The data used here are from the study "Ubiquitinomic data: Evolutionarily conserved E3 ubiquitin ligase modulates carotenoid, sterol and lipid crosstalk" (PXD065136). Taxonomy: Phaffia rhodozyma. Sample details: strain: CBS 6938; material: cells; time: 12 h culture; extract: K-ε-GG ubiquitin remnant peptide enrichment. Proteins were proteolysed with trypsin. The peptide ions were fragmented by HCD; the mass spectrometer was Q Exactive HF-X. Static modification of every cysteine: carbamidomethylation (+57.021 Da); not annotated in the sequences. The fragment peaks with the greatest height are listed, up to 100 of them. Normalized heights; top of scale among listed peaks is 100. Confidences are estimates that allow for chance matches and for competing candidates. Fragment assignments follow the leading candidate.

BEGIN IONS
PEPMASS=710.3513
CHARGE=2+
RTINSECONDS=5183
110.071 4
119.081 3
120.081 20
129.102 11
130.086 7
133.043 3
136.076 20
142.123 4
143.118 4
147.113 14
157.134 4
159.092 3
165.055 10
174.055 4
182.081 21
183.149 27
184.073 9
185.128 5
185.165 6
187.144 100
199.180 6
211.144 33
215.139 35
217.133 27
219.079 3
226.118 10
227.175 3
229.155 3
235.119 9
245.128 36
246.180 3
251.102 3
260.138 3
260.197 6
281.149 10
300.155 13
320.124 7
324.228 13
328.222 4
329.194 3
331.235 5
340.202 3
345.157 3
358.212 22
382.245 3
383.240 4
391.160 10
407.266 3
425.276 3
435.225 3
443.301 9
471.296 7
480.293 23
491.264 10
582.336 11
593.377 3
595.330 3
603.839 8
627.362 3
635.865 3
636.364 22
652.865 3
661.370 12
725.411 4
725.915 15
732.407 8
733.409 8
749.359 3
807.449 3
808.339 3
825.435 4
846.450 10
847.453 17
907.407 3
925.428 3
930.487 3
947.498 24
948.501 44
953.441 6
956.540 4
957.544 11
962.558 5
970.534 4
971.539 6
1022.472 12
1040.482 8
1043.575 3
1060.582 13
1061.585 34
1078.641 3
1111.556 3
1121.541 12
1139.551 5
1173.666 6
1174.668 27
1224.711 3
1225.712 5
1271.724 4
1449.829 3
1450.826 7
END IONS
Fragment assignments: y1 = 182.081, y2 = 281.149, b2 = 215.139, b6 = 749.359, b9 = 1040.482, b10 = 1139.551, b9-H2O = 1022.472, b10-H2O = 1121.541, a2 = 187.144, a10 = 1111.556, immonium H = 110.071, immonium F = 120.081, immonium Y = 136.076
Best hit: TLYFSHGFSVVY 0.85; else something else 0.15
Modified residues: none
Intensity explained: 25%
Cleavages seen: 5 of 11
Taxon: Phaffia rhodozyma
Measured neutral mass: 1418.688 Da
Peptide ends: one end was not made by the enzyme
Order not fixed by the main ion series: T1-L2, Y3-H6, G7-S9